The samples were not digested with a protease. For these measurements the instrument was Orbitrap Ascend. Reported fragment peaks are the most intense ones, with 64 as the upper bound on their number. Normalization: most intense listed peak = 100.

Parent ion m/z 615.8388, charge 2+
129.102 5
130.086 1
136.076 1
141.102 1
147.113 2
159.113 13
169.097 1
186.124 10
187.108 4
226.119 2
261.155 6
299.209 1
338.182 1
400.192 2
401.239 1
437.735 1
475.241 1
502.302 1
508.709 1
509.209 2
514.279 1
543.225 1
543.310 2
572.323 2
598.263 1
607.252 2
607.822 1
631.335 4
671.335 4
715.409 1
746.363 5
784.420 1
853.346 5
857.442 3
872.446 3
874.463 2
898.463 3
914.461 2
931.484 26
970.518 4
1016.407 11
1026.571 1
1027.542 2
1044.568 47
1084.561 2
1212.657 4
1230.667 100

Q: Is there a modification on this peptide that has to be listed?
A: Negative.

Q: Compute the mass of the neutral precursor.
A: Taking the proton mass 1.00728 off the m/z and then multiplying by 2 gives 1229.663 Da.

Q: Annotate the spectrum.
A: 147.113 y1 | 261.155 y2 | 502.302 y4 | 631.335 y5 | 746.363 y6 | 874.463 y7 | 437.735 y7(2+) | 931.484 y8 | 1044.568 y9 | 572.323 y10(2+) | 187.108 b2 | 857.442 b8 | 970.518 b9 | 1084.561 b10 | 129.102 y1-18 | 130.086 y1-17 | 914.461 y8-17 | 1026.571 y9-18 | 1027.542 y9-17 | 514.279 y9-17(2+) | 169.097 b2-18 | 159.113 a2 | 1230.667 prec | 186.124 internal GK | 299.209 internal LGK

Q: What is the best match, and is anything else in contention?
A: SVLGKDEQINK - confident